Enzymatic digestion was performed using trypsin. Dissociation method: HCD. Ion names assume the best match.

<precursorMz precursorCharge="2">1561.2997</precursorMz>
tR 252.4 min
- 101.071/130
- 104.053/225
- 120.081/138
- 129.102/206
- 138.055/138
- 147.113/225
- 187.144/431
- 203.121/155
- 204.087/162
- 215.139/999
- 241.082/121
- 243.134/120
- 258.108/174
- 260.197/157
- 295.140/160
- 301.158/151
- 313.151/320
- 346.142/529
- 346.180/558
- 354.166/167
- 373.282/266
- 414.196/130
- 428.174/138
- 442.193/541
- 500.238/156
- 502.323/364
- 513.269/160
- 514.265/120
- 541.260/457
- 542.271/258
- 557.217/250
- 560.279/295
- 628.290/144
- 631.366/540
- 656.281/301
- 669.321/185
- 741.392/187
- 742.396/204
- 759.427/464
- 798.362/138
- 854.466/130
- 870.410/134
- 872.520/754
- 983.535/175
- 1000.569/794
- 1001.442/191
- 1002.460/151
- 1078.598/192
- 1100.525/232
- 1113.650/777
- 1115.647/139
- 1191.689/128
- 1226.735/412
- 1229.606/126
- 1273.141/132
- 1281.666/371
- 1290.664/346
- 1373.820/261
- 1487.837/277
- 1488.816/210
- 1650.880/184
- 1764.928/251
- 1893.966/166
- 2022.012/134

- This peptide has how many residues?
  Peptide length = 26 residues.

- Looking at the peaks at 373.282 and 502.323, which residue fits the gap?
  Here the gap is 129.041, a match for glutamate (E) with its residue mass of 129.043.

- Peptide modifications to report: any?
  None to report.

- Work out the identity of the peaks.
  147.113 [y1 +K], 260.197 [y2 +L], 373.282 [y3 +L], 502.323 [y4 +E], 631.366 [y5 +E], 759.427 [y6 +Q], 872.520 [y7 +L], 1000.569 [y8 +Q], 1113.650 [y9 +L], 1226.735 [y10 +L], 1373.820 [y11 +F], 1487.837 [y12 +N], 1650.880 [y13 +Y], 1764.928 [y14 +N], 1893.966 [y15 +E], 1281.666 [y21^2], 215.139 [b2 +TL], 346.180 [b3 +M], 560.279 [b5 +VD], 1001.442 [b9], 1100.525 [b10 +V], 129.102 [y1-H2O], 742.396 [y6-NH3], 983.535 [y8-NH3], 1273.141 [y21-NH3^2], 542.271 [b5-H2O], 187.144 [a2], 243.134 [internal-EL], 258.108 [internal-QE], 295.140 [internal-PSQ-H2O], 313.151 [internal-PSQ], 346.142 [internal-MVD], 428.174 [internal-DPSQ], 442.193 [internal-PSQE], 500.238 [internal-LQEE], 541.260 [internal-PSQEV], 669.321 [internal-PSQEVQ], 101.071 [Q immonium], 104.053 [M immonium], 120.081 [F immonium]

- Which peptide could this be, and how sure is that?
  TLMVDPSQEVQENYNFLLQLQEELLK (99%)